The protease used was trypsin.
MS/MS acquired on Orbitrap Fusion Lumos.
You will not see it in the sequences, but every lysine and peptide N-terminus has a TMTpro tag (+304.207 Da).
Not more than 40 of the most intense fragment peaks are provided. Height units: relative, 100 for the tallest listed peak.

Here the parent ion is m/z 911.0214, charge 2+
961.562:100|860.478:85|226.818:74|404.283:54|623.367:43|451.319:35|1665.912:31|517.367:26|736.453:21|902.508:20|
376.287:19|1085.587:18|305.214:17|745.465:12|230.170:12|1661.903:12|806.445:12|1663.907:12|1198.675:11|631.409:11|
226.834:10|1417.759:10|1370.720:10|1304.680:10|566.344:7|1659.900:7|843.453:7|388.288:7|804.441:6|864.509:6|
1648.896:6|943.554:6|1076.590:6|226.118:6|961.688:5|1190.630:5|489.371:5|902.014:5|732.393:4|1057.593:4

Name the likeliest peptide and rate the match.
VINNDPQIGDK, near certain, 99%

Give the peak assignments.
451.32: y1
566.34: y2
623.37: y3
736.45: y4
864.51: y5
961.56: y6
1076.59: y7
1190.63: y8
1304.68: y9
1417.76: y10
404.28: b1
517.37: b2
631.41: b3
860.48: b5
1085.59: b7
1198.68: b8
1370.72: b10
943.55: y6-H2O
843.45: b5-NH3
376.29: a1
489.37: a2
1057.59: a7
902.01: precursor-H2O^2
902.51: precursor-NH3^2
226.12: int(PQ)
305.21: cleaved tag

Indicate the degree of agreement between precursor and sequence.
The m/z should be 911.0217 in theory, so the error is -0.4 ppm.

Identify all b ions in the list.
b1, b2, b3, b5, b7, b8 and b10.